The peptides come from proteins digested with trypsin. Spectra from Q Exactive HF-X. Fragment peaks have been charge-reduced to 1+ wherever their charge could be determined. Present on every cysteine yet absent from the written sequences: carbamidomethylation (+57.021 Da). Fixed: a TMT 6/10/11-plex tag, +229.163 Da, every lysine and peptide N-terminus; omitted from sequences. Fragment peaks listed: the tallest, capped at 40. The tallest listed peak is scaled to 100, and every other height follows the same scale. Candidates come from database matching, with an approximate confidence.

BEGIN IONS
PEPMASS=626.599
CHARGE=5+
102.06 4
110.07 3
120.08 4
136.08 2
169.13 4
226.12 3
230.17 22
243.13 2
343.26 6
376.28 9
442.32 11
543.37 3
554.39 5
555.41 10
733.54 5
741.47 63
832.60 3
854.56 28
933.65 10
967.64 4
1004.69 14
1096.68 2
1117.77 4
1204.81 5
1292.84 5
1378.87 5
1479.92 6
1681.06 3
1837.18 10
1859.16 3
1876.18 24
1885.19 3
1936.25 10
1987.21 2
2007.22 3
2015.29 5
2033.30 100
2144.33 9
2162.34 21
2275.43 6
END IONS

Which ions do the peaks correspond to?
376.28: y1 +K
733.54: y2 +K
832.60: y3 +V
933.65: y4 +T
1004.69: y5 +A
1117.77: y6 +L
1204.81: y7 +S
1378.87: y9 +SS
1479.92: y10 +T
1837.18: y11 +K
1936.25: y12 +V
2033.30: y13 +P
2162.34: y14 +E
2275.43: y15 +L
343.26: b1 +L
442.32: b2 +V
555.41: b3 +L
741.47: b5 +AD
854.56: b6 +L
967.64: b7 +L
1096.68: b8 +E
2015.29: y13-18
2144.33: y14-18
243.13: LE internal
554.39: PVK internal
102.06: imm E
230.17: cleaved tag

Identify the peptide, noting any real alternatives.
LVLADLLEPVKTSSSLATVKK
Conf.: very strong
Other contenders: -

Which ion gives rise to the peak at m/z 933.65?
The peak at m/z 933.65 is assigned to y4, which represents the last 4 residues (TVKK), charge 1+.

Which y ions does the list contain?
y1, y2, y3, y4, y5, y6, y7, y9, y10, y11, y12, y13, y14 and y15.

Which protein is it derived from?
U3 small nucleolar RNA-associated protein 14 homolog A (UTP14A, Q9BVJ6), residues 85 to 105.

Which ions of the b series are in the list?
b1, b2, b3, b5, b6, b7 and b8.